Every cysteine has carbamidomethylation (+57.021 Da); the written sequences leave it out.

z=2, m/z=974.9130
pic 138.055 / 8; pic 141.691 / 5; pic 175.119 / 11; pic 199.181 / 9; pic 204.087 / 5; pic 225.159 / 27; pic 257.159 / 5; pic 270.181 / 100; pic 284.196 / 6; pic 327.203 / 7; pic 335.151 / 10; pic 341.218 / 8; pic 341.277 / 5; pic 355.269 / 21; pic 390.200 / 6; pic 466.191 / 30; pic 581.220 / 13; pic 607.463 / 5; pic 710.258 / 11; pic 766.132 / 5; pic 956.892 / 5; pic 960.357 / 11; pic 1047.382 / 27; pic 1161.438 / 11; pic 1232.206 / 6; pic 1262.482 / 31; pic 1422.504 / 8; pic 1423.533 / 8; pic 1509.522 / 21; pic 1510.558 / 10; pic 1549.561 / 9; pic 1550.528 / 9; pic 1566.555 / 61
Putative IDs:
1. VGLIGSCTNSSYEDMCR	0.99
Modifications: only the fixed ones | Molecular formula: C77H125N23O30S3 | Precursor error: -0.5 ppm | Explained intensity: 71% | Cleavages seen: 13 of 16 | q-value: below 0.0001 | Measured neutral mass: 1947.811 Da
Labelled peaks:
175.119 y1
335.151 y2
466.191 y3
581.220 y4
710.258 y5
960.357 y7
1047.382 y8
1161.438 y9
1262.482 y10
1422.504 y11
1509.522 y12
1566.555 y13
270.181 b3
1549.561 y13-NH3
284.196 int GLI
341.218 int GLIG

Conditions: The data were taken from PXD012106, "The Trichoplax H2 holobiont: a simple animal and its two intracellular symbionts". The sample derives from Trichoplax sp. H2. Conditions of this sample: material: whole animals. Cleavage enzyme: trypsin. The spectra come from Q Exactive, and fragmentation was by HCD.